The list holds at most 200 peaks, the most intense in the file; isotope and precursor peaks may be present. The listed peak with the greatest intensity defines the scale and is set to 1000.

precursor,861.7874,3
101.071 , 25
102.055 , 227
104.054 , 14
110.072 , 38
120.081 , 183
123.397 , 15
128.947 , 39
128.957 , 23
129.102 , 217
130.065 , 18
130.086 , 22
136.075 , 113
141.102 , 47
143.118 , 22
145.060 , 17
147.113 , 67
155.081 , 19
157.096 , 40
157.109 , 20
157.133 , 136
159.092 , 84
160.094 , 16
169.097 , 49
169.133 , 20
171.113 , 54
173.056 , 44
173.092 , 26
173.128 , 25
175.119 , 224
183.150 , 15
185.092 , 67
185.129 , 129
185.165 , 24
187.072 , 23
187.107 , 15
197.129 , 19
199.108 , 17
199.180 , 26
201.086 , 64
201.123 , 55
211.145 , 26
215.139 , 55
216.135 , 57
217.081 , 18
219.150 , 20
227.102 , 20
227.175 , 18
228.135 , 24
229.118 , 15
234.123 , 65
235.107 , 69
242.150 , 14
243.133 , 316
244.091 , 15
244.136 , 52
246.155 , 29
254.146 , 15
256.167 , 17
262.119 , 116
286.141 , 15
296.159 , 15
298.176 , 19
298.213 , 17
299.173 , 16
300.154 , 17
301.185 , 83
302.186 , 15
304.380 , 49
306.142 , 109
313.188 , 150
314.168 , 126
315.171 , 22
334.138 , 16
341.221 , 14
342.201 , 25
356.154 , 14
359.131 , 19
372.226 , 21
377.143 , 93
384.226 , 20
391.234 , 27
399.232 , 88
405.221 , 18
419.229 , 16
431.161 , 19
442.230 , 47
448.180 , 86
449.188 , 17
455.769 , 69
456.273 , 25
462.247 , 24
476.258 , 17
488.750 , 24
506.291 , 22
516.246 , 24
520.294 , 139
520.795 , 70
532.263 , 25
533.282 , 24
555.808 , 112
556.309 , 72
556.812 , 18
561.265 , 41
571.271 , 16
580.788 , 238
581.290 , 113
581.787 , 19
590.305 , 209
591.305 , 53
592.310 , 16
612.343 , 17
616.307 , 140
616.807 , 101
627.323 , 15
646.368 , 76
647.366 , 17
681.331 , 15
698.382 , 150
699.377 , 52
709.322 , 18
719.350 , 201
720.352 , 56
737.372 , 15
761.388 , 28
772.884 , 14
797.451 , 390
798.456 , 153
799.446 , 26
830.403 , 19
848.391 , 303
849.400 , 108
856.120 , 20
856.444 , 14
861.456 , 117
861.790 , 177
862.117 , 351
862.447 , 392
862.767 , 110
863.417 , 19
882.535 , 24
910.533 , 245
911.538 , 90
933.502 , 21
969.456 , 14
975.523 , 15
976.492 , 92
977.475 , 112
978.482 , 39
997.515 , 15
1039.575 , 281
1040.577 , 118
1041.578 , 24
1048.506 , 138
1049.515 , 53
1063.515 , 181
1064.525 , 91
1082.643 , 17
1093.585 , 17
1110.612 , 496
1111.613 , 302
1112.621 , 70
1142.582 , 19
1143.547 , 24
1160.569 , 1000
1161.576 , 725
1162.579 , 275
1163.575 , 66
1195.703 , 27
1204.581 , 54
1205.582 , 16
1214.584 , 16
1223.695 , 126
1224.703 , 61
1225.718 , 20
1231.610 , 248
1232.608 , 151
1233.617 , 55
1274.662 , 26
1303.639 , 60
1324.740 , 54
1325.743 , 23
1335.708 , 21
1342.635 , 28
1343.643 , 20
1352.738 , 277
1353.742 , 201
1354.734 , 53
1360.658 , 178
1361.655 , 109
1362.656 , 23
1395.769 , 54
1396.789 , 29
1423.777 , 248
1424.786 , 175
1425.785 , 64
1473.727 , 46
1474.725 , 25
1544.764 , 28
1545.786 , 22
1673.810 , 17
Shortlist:
* RLELGEVLEALEAP[Oxidation]AKEEGAGVMR: high
Protein: EF-hand domain-containing protein (PCOR1329_LOCUS76909, A0ABN9XMU2); Order taken from the database: R1-E3, L4-E6, P14-A15, V22-M23
Ion assignments: 175.119 (y1 +R); 405.221 (y3 +VM); 462.247 (y4 +G); 533.282 (y5 +A); 590.305 (y6 +G); 719.350 (y7 +E); 848.391 (y8 +E); 976.492 (y9 +K); 488.750 (y9^2); 1160.569 (y11 +P[Oxidation]A); 580.788 (y11^2); 1231.610 (y12 +A); 616.307 (y12^2); 1360.658 (y13 +E); 1473.727 (y14 +L); 737.372 (y14^2); 1544.764 (y15 +A); 772.884 (y15^2); 1673.810 (y16 +E); 399.232 (b3 +RLE); 698.382 (b6 +LGE); 797.451 (b7 +V); 910.533 (b8 +L); 455.769 (b8^2); 1039.575 (b9 +E); 520.294 (b9^2); 1110.612 (b10 +A); 555.808 (b10^2); 1223.695 (b11 +L); 1352.738 (b12 +E); 1423.777 (b13 +A); 997.515 (b18^2); 157.109 (y1-18); 1143.547 (y11-17); 1214.584 (y12-17); 1342.635 (y13-18); 1093.585 (b10-17); 1335.708 (b12-17); 882.535 (a8); 1195.703 (a11); 1324.740 (a12); 129.102 (internal-GV-28); 143.118 (internal-LG-28); 157.096 (internal-GV); 157.133 (internal-AL-28); 171.113 (internal-LG); 173.092 (internal-EA-28); 185.092 (internal-AP[Oxidation]); 185.129 (internal-AL); 187.072 (internal-GE); 201.086 (internal-EA); 201.123 (internal-EV-28); 215.139 (internal-LE-28); 228.135 (internal-AGV); 229.118 (internal-EV); 243.133 (internal-LE); 286.141 (internal-GEV); 296.159 (internal-LEA-18); 300.154 (internal-ELG); 313.188 (internal-P[Oxidation]AK); 314.168 (internal-LEA); 342.201 (internal-EVL); 384.226 (internal-AP[Oxidation]AK); 442.230 (internal-P[Oxidation]AKE); 571.271 (internal-P[Oxidation]AKEE); 102.055 (immonium E); 104.054 (immonium M); 244.136 (internal-LE isotope); 315.171 (internal-LEA isotope); 456.273 (b8^2 isotope); 520.795 (b9^2 isotope); 556.309 (b10^2 isotope); 556.812 (b10^2 2nd isotope); 581.290 (y11^2 isotope); 581.787 (y11^2 2nd isotope); 591.305 (y6 isotope); 592.310 (y6 2nd isotope); 616.807 (y12^2 isotope); 720.352 (y7 isotope); 798.456 (b7 isotope); 849.400 (y8 isotope); 911.538 (b8 isotope); 1040.577 (b9 isotope); 1041.578 (b9 2nd isotope); 1111.613 (b10 isotope); 1112.621 (b10 2nd isotope); 1161.576 (y11 isotope); 1162.579 (y11 2nd isotope); 1163.575 (y11 3rd isotope); 1224.703 (b11 isotope); 1232.608 (y12 isotope); 1233.617 (y12 2nd isotope); 1325.743 (a12 isotope); 1343.643 (y13-18 isotope); 1353.742 (b12 isotope); 1354.734 (b12 2nd isotope); 1361.655 (y13 isotope); 1362.656 (y13 2nd isotope); 1424.786 (b13 isotope); 1425.785 (b13 2nd isotope); 1474.725 (y14 isotope)
Probable co-eluting peptide: NFDAILAESDGIMVAR (2+), giving 246.155 (y2); 262.119 (b2); 377.143 (b3); 448.180 (b4); 561.265 (b5); 646.368 (y6); 977.475 (y9); 1048.506 (y10)

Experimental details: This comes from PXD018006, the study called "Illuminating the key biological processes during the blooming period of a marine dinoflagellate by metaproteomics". The sample is from Prorocentrum donghaiense. Recorded for this sample: material: cells (field phytoplankton); setting: coastal sea, dinoflagellate bloom area; extract: tryptic peptides, high-pH reversed-phase fraction. Digestion enzyme: trypsin. Fragmentation: HCD; instrument: Q Exactive HF.